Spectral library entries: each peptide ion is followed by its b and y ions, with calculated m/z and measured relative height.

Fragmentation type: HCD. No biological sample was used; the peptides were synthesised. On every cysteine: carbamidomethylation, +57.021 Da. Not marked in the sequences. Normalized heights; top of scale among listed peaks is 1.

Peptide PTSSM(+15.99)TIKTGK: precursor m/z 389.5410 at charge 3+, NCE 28
147.113: 0.43 [y1+]
199.108: 0.16 [b2+]
204.134: 0.18 [y2+]
273.684: 0.04 [y5++]
305.182: 0.30 [y3+]
373.172: 0.05 [b4+]
433.277: 0.29 [y4+]
441.242: 0.18 [y8++]
482.244: 0.05 [b9++]
484.758: 0.40 [y9++]
535.282: 1.00 [y10++]
546.361: 0.07 [y5+]
647.409: 0.17 [y6+]
881.476: 0.04 [y8+]

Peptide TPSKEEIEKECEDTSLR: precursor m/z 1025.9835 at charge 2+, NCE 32
199.108: 0.32 [b2+]
414.235: 0.28 [b4+]
476.283: 0.75 [y4+]
672.320: 0.29 [b6+]
785.404: 0.42 [b7+]
880.383: 0.32 [y7+]
883.417: 0.70 [y14++]
926.933: 0.51 [y15++]
975.460: 0.77 [y16++]
1009.425: 0.85 [y8+]
1137.521: 0.45 [y9+]
1266.563: 1.00 [y10+]
1379.647: 0.40 [y11+]
1508.690: 0.78 [y12+]
1637.732: 0.64 [y13+]
1852.859: 0.34 [y15+]

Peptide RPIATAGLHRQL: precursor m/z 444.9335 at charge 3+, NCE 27
132.102: 0.09 [y1+]
270.169: 0.04 [b5++]
277.164: 0.66 [y4++]
305.687: 0.05 [b6++]
333.706: 0.13 [y5++]
334.198: 0.11 [b7++]
362.217: 0.30 [y6++]
367.245: 0.06 [b3+]
397.735: 0.12 [y7++]
416.262: 0.32 [y3+]
438.282: 0.25 [b4+]
448.259: 0.09 [y8++]
459.269: 0.08 [b9++]
483.778: 0.03 [y9++]
537.320: 0.18 [b10++]
539.330: 0.31 [b5+]
540.320: 0.07 [y10++]
553.320: 1.00 [y4+]
588.846: 0.14 [y11++]
601.349: 0.05 [b11++]
610.367: 0.31 [b6+]
666.405: 0.16 [y5+]
667.389: 0.87 [b7+]
723.426: 0.49 [y6+]
780.473: 0.35 [b8+]
794.463: 0.15 [y7+]
895.511: 0.05 [y8+]
966.548: 0.04 [y9+]

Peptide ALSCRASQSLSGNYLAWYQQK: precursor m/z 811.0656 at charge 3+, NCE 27
147.113: 0.16 [y1+]
185.128: 0.16 [b2+]
275.171: 0.09 [y2+]
403.230: 0.23 [y3+]
481.230: 0.10 [b9++]
566.293: 0.46 [y4+]
581.288: 0.08 [b11++]
666.820: 0.18 [b13++]
746.361: 0.12 [b7+]
748.352: 0.75 [b14++]
752.373: 0.68 [y5+]
779.388: 0.18 [y13++]
823.410: 1.00 [y6+]
840.412: 0.12 [b16++]
874.420: 0.21 [b8+]
936.494: 0.66 [y7+]
961.452: 0.25 [b9+]
1074.536: 0.26 [b10+]
1099.557: 0.18 [y8+]
1161.568: 0.10 [b11+]
1213.600: 0.10 [y9+]
1270.621: 0.14 [y10+]
1357.654: 0.27 [y11+]
1495.696: 0.10 [b14+]

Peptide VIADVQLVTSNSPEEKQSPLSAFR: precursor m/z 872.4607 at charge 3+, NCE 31
175.119: 0.22 [y1+]
213.160: 1.00 [b2+]
284.197: 0.16 [b3+]
322.187: 0.10 [y2+]
393.224: 0.09 [y3+]
399.224: 0.62 [b4+]
480.257: 0.11 [y4+]
498.292: 0.18 [b5+]
517.293: 0.05 [y9++]
581.814: 0.04 [y10++]
626.351: 0.27 [b6+]
690.393: 0.36 [y6+]
694.862: 0.30 [y12++]
738.378: 0.11 [y13++]
739.435: 0.14 [b7+]
777.425: 0.37 [y7+]
795.400: 0.14 [y14++]
838.916: 0.28 [y15++]
889.439: 0.89 [y16++]
905.484: 0.26 [y8+]
938.974: 0.70 [y17++]
995.516: 0.58 [y18++]
1033.579: 0.14 [y9+]
1059.545: 0.38 [y19++]
1109.079: 0.14 [y20++]
1162.621: 0.08 [y10+]
1166.593: 0.14 [y21++]
1202.111: 0.44 [y22++]
1258.653: 0.25 [y23++]
1388.717: 0.34 [y12+]
1475.749: 0.10 [y13+]
1589.792: 0.08 [y14+]
1676.824: 0.07 [y15+]
1777.871: 0.07 [y16+]

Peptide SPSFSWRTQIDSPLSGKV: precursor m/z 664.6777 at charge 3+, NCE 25
118.086: 0.25 [y1+]
185.092: 0.26 [b2+]
272.124: 0.27 [b3+]
595.801: 0.09 [b10++]
650.865: 0.11 [y12++]
653.315: 0.20 [b11++]
687.404: 0.10 [y7+]
696.831: 0.08 [b12++]
743.904: 0.29 [y13++]
745.357: 0.09 [b13++]
787.420: 1.00 [y14++]
801.899: 0.09 [b14++]
802.430: 0.23 [y8+]
860.954: 0.38 [y15++]
904.471: 0.76 [y16++]

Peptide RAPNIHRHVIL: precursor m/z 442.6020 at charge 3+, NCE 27
132.102: 0.16 [y1+]
245.186: 0.11 [y2+]
387.740: 0.03 [y6++]
423.246: 0.08 [b7++]
439.241: 0.10 [b4+]
491.776: 0.63 [b8++]
541.310: 1.00 [b9++]
552.325: 0.07 [b5+]
597.852: 0.18 [b10++]
637.414: 0.05 [y5+]
774.473: 0.05 [y6+]

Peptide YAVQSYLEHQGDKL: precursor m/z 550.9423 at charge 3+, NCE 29
132.102: 0.06 [y1+]
235.108: 1.00 [b2+]
260.197: 0.11 [y2+]
334.176: 0.10 [b3+]
349.185: 0.04 [y6++]
375.224: 0.02 [y3+]
413.706: 0.02 [y7++]
432.245: 0.09 [y4+]
462.235: 0.02 [b4+]
470.248: 0.08 [y8++]
549.267: 0.01 [b5+]
551.780: 0.10 [y9++]
560.304: 0.09 [y5+]
595.296: 0.51 [y10++]
659.325: 0.37 [y11++]
696.315: 0.01 [b12++]
697.363: 0.15 [y6+]
708.859: 0.56 [y12++]
744.378: 0.33 [y13++]
826.405: 0.13 [y7+]
939.489: 0.11 [y8+]
1102.553: 0.07 [y9+]
1189.585: 0.21 [y10+]
1317.643: 0.01 [y11+]

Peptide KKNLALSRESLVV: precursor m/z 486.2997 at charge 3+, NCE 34
118.086: 0.46 [y1+]
129.102: 0.19 [b2++]
217.155: 0.11 [y2+]
257.197: 0.07 [b2+]
278.184: 0.01 [b5++]
334.726: 0.01 [b6++]
371.240: 0.02 [b3+]
456.293: 0.01 [b8++]
484.324: 0.03 [b4+]
520.814: 0.04 [b9++]
543.830: 0.01 [y10++]
546.313: 0.01 [y5+]
564.330: 0.42 [b10++]
620.872: 1.00 [b11++]
668.445: 0.01 [b6+]
670.406: 0.32 [b12++]
755.477: 0.01 [b7+]
789.446: 0.03 [y7+]
902.531: 0.03 [y8+]
1240.737: 0.03 [b11+]

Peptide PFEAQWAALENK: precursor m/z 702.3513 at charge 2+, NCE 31
147.113: 0.25 [y1+]
245.128: 1.00 [b2+]
261.156: 0.62 [y2+]
374.171: 0.84 [b3+]
390.198: 0.28 [y3+]
445.208: 0.46 [b4+]
503.282: 0.33 [y4+]
573.267: 0.27 [b5+]
574.320: 0.37 [y5+]
645.357: 0.47 [y6+]
759.346: 0.13 [b6+]
830.383: 0.11 [b7+]
831.436: 0.58 [y7+]
901.420: 0.19 [b8+]
959.495: 0.23 [y8+]
1014.504: 0.07 [b9+]
1030.532: 0.37 [y9+]
1159.574: 0.43 [y10+]
1306.643: 0.23 [y11+]

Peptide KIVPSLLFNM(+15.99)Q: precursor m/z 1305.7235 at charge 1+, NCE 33
147.076: 0.08 [y1+]
242.186: 0.03 [b2+]
294.112: 0.36 [y2+]
341.255: 0.33 [b3+]
408.155: 0.39 [y3+]
525.340: 0.12 [b5+]
555.223: 0.32 [y4+]
638.424: 0.57 [b6+]
668.307: 0.17 [y5+]
751.508: 0.81 [b7+]
781.391: 0.09 [y6+]
898.576: 0.65 [b8+]
965.476: 1.00 [y8+]
1012.619: 0.35 [b9+]
1064.544: 0.13 [y9+]
1159.654: 0.12 [b10+]